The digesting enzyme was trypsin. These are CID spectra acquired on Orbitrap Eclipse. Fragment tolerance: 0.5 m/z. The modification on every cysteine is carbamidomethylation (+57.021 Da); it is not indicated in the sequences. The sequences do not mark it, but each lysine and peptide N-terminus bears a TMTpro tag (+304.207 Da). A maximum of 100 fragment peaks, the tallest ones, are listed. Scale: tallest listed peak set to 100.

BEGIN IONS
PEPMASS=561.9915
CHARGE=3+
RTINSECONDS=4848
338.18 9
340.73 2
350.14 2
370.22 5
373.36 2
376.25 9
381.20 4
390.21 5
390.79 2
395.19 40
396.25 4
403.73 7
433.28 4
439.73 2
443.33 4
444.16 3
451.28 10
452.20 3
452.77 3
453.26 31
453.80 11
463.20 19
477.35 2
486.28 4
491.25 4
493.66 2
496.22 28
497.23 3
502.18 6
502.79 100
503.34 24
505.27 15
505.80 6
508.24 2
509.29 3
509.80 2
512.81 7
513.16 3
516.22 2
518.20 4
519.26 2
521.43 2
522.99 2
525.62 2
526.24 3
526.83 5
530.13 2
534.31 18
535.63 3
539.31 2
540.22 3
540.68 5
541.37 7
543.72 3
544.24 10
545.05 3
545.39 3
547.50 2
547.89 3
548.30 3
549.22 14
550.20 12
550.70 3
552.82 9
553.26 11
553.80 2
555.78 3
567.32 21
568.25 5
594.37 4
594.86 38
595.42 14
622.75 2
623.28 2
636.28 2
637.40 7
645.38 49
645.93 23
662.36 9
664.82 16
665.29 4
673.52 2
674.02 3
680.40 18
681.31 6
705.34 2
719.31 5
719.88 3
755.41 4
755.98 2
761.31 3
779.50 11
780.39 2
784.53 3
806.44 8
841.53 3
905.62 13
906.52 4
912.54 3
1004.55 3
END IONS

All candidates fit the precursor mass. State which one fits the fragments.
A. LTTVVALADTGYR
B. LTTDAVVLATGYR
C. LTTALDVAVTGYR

Choice B, LTTDAVVLATGYR. Count the b and y ions that match: 6 for A, 13 for B and 6 for C.

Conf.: almost certain, 99%
Labelled peaks: 338.18 -> y2 | 395.19 -> y3 | 496.22 -> y4 | 567.32 -> y5 | 680.40 -> y6 | 779.50 -> y7 | 806.44 -> b5 | 905.62 -> b6 | 453.26 -> b6++ | 1004.55 -> b7 | 502.79 -> b7++ | 594.86 -> b9++ | 645.38 -> b10++ | 549.22 -> y5-H2O | 662.36 -> y6-H2O | 396.25 -> y3 M+1 | 497.23 -> y4 M+1 | 568.25 -> y5 M+1 | 681.31 -> y6 M+1 | 780.39 -> y7 M+1 | 906.52 -> b6 M+1